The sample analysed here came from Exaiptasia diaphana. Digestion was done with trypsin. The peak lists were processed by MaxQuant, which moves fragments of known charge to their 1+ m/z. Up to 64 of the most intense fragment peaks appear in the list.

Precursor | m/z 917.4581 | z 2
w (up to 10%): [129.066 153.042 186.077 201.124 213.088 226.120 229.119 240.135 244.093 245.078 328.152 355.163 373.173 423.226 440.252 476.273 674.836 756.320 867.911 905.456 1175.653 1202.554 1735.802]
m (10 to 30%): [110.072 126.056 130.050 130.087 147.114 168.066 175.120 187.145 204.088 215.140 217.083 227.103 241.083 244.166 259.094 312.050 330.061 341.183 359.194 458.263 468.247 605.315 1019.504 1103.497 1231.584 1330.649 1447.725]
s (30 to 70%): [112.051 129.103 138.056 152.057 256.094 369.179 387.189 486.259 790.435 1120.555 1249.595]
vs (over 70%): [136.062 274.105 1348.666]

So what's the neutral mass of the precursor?
Neutral mass: 1832.902 Da; formula: (m/z − 1.00728) × 2.

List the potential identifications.
GDTLVVETNDGKEETVK [99%]

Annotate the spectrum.
ion	m/z
b3+	274.105
y12+	1348.666
y1-H2O+	129.103
y11+	1249.595
b4+	387.189
y10+	1120.555
b4-H2O+	369.179
b3-H2O+	256.094
y7+	790.435
b5+	486.259
y11-H2O+	1231.584
y13+	1447.725
int. EE-H2O	241.083
int. TL	215.140
y1+	147.114
a4+	359.194
int. EE	259.094
y4-H2O+	458.263
y9+	1019.504
int. DT	217.083
b5-H2O+	468.247
y5+	605.315
y1-NH3+	130.087
int. TL-CO	187.145
y12-H2O+	1330.649
y8+	905.456
int. VE	229.119
y4+	476.273
y12++	674.836
int. TV	201.124

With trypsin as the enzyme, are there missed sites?
Missed after K12; count 1.

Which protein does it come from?
Myosin heavy chain (A0A913XA98), residues 50 to 66; the same sequence is also encoded elsewhere (other genes: 1).

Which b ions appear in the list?
b3, b4 and b5.

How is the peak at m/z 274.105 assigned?
m/z 274.105 = b3+; the first 3 residues (GDT), charge 1+.